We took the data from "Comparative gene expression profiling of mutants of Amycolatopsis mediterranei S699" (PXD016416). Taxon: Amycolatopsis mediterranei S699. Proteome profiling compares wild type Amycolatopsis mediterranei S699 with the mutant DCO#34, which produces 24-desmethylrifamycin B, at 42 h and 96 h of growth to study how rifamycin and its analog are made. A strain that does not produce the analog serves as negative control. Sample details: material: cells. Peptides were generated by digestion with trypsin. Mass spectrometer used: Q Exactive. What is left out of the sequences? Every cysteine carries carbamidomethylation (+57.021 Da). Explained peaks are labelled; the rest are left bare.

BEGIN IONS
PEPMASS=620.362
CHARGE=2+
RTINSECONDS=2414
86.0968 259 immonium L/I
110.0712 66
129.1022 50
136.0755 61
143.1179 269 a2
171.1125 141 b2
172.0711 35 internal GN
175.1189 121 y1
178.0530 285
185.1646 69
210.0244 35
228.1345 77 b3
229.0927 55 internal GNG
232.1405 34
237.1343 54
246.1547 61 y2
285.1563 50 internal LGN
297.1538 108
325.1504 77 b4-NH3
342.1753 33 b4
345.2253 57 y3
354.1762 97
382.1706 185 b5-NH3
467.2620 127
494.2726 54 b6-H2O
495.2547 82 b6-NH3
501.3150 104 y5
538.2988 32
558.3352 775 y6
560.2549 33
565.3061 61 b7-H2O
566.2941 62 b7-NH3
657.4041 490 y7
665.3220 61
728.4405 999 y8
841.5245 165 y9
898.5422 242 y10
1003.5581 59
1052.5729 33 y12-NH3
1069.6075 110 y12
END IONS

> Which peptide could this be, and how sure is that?
GLGNGLAVGGVVAR (99%)

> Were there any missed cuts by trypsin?
None were missed.

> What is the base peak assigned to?
The ion at m/z 728.4405 is y8, corresponding to the last 8 residues (AVGGVVAR), charge 1+.